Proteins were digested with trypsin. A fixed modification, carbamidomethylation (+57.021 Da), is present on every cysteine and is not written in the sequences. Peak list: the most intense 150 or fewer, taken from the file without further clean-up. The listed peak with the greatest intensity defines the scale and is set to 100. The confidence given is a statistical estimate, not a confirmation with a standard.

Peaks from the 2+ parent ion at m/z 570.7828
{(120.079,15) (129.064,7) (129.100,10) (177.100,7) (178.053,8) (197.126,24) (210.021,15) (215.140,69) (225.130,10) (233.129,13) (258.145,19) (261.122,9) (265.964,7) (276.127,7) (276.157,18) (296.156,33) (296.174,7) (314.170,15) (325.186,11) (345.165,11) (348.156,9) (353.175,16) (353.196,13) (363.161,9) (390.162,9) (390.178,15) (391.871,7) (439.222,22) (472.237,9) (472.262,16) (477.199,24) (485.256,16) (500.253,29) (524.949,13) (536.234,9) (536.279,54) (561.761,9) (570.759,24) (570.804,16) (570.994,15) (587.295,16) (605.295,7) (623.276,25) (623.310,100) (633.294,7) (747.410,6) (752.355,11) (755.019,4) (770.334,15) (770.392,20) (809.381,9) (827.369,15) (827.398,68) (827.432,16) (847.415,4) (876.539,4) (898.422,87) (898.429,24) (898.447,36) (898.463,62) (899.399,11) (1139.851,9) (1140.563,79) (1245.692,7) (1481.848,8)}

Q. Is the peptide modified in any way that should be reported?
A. None to report.

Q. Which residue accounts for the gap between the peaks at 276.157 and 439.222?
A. The residue matching the gap of 163.065 is tyrosine (Y), residue mass 163.063.

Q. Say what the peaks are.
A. 120.079: immonium F, 215.140: a2, 258.145: y2-18, 276.157: y2, 296.156: b3-18, 314.170: b3, 348.156: internal-SPY, 353.175: b4-18, 439.222: y3, 477.199: internal-SPYE, 500.253: b5-18, 536.279: y4, 587.295: b6-18, 605.295: b6, 623.310: y5, 752.355: y6-18, 809.381: y7-18, 827.398: y7, 847.415: b8-18, 898.429: y8, 1140.563: p

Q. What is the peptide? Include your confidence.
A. EIAGFSPYEK - 99%

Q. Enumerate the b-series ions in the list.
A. b3 and b6.

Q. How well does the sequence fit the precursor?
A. The calculated m/z comes out at 570.7822, for an error of +1.0 ppm.